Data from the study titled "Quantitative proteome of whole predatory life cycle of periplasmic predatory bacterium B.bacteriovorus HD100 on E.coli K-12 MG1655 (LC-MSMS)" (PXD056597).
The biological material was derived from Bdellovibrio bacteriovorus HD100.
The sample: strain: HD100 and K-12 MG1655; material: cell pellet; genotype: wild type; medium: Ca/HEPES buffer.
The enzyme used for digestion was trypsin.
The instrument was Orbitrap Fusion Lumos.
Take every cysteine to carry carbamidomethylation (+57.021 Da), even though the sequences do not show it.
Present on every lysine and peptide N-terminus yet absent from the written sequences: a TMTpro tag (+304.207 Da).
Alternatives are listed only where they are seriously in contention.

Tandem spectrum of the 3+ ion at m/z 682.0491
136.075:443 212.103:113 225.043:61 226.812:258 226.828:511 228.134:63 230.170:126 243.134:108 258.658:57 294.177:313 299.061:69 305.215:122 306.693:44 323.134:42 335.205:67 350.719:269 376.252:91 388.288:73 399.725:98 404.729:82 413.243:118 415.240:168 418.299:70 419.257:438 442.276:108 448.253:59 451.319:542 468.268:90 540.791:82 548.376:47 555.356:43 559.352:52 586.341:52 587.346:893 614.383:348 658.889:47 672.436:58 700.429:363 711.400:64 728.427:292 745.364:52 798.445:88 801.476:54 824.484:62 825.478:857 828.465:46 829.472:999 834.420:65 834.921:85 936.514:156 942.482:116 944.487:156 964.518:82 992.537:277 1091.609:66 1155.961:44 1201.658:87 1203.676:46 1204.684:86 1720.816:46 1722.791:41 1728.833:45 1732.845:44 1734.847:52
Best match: NPAIEYVQPNYK, probability 99%
Modified residues: only the fixed ones
Elemental formula: C82[13C]14H148N18[15N]4O26
Error: -1.5 ppm
Share of listed intensity explained: 62%
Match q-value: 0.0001
Protein match: Protease (Bd3087, Q6MIR3)
Location: 70-81
Protein's organism: Bdellovibrio bacteriovorus
Precursor neutral mass: 2043.125 Da
Order not shown by the fragments: P2-A3
Ion assignments:
136.075 → Y immonium
212.103 → internal PN
228.134 → internal VQ
243.134 → internal IE
305.215 → intact tag
404.729 → y4-NH3^2+
413.243 → y4^2+
419.257 → b1
451.319 → y1
559.352 → a3
587.346 → b3
614.383 → y2
672.436 → a4
700.429 → b4
711.400 → y3-NH3
728.427 → y3
801.476 → a5
825.478 → y4
829.472 → b5
936.514 → y5-NH3
992.537 → b6
1091.609 → b7
1201.658 → b8-H2O